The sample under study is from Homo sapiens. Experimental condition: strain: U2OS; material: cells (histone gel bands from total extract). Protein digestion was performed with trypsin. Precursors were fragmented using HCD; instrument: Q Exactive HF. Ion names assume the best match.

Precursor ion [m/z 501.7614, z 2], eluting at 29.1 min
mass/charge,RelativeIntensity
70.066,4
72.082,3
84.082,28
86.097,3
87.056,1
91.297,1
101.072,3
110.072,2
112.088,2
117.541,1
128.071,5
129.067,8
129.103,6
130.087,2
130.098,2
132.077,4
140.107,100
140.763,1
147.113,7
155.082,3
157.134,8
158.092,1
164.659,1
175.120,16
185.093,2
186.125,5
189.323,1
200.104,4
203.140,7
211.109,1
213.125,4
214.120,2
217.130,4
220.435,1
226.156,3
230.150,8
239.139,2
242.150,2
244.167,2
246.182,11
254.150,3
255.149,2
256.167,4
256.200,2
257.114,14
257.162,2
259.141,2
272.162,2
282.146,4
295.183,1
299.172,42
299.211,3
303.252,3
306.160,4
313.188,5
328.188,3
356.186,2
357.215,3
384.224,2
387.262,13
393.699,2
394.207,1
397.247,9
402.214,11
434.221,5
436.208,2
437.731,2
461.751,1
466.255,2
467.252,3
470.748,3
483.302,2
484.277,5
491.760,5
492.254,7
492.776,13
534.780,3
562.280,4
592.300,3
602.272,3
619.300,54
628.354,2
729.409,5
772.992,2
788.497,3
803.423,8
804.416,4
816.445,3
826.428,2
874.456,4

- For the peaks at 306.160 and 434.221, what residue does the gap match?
  Gap of 128.061 observed, consistent with residue mass 128.059 for glutamine (Q).

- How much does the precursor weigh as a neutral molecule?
  With 1.00728 as the proton mass, (m/z − 1.00728) × 2 = 1001.508 Da.

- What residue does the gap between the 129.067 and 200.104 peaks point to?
  Subtraction gives 71.037, which matches the residue mass of alanine (A) (71.037).

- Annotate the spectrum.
  101.072: a2 | 112.088: immonium R-NH3 | 129.067: b2 | 158.092: y1-NH3 | 175.120: y1 | 200.104: b3 | 306.160: y2 | 313.188: internal GAK[Propionyl] | 384.224: b4 | 393.699: y6-NH3++ | 402.214: y6++ | 434.221: y3 | 437.731: y7++ | 562.280: y4 | 602.272: y5-NH3 | 619.300: y5 | 803.423: y6 | 874.456: y7

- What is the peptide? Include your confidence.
    AGAK[Propionyl]GQQMR: 90%

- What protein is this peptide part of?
  Probable rRNA-processing protein EBP2 (EBNA1BP2, Q99848), residues 226 to 234.